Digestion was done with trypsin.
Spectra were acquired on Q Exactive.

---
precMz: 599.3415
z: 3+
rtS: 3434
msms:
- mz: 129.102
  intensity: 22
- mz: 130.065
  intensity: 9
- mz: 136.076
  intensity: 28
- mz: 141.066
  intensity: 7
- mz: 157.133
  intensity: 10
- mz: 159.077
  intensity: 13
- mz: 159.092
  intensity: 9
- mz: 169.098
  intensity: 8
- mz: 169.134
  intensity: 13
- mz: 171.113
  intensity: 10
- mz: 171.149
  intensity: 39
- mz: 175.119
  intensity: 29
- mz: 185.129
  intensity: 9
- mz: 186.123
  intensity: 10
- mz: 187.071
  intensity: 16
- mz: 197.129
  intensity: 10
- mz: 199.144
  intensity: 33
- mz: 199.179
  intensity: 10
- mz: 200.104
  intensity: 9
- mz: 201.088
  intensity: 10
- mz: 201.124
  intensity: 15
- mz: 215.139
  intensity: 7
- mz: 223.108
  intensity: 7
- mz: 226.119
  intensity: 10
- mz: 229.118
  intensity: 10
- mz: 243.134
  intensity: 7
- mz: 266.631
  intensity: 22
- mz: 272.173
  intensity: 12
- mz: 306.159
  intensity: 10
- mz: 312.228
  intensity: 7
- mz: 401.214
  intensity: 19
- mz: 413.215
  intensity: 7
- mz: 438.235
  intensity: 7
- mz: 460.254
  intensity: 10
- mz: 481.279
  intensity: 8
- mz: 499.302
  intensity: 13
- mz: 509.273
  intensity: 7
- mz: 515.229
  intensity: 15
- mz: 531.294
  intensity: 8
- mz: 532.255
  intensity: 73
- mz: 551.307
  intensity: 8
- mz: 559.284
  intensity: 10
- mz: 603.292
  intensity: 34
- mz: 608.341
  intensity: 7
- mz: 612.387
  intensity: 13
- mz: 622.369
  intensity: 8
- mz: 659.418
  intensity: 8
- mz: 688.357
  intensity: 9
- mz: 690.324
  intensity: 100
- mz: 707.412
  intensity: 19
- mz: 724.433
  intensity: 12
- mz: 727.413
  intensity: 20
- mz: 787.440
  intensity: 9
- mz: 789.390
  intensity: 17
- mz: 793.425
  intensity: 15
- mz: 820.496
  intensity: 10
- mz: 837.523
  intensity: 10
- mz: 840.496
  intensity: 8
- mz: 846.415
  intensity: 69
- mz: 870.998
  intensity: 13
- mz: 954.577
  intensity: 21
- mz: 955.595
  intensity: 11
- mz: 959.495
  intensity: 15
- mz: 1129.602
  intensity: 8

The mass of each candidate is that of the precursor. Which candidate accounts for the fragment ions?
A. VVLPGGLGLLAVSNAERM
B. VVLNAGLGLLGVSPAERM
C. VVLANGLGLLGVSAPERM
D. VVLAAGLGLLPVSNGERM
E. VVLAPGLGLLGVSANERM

C fits best. Matches (b and y ions) = 3 for A, 11 for B, 13 for C, 3 for D and 3 for E.

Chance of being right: 99%
Fragment ions: 141.066 = int(SA-18), 157.133 = int(LA-28), 159.077 = int(SA), 169.098 = int(AP), 171.113 = int(GL), 171.149 = a2, 185.129 = int(LA), 199.144 = b2, 266.631 = y4^2, 306.159 = y2, 312.228 = b3, 515.229 = y4-17, 532.255 = y4, 603.292 = y5, 690.324 = y6, 707.412 = b8-17, 724.433 = b8, 789.390 = y7, 820.496 = b9-17, 837.523 = b9, 846.415 = y8, 959.495 = y9, 1129.602 = y11